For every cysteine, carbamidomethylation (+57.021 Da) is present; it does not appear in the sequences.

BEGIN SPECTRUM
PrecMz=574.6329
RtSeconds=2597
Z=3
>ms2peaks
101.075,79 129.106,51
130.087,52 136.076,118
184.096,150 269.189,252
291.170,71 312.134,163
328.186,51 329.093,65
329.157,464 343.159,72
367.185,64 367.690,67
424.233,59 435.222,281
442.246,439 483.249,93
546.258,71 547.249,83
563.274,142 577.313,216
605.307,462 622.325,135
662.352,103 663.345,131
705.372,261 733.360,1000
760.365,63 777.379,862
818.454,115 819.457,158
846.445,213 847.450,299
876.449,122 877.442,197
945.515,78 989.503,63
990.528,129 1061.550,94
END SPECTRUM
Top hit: RGDLYQLVDVQGSGSK
Confidence in the match: confident
Also possible: none close
PTMs: none; Elemental formula: C73H120N22O26; Calculated monoisotopic mass: 1720.8744 Da; Mass error: +1.4 ppm; Share of listed intensity explained: 72%; Precursor neutral mass: 1720.877 Da
Peaks accounted for:
ion	m/z
y3	291.170
y5	435.222
y6	563.274
y7	662.352
y8	777.379
y9	876.449
b3	329.157
b4	442.246
b5	605.307
b6	733.360
b6(2+)	367.185
b7	846.445
b8	945.515
y1-17	130.087
y6-17	546.258
y8-17	760.365
b3-17	312.134
b4-18	424.233
a5	577.313
a6	705.372
a7	818.454
internal LVD	328.186
Y immonium	136.076

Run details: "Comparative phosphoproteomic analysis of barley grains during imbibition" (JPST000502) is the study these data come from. Conditions of this sample: organism: Hordeum vulgare; strain: Golden Promise; material: embryo; extract: phosphopeptide enrichment (HAMMOC, titania). Digestion protease: trypsin. Instrument of acquisition: TripleTOF 5600.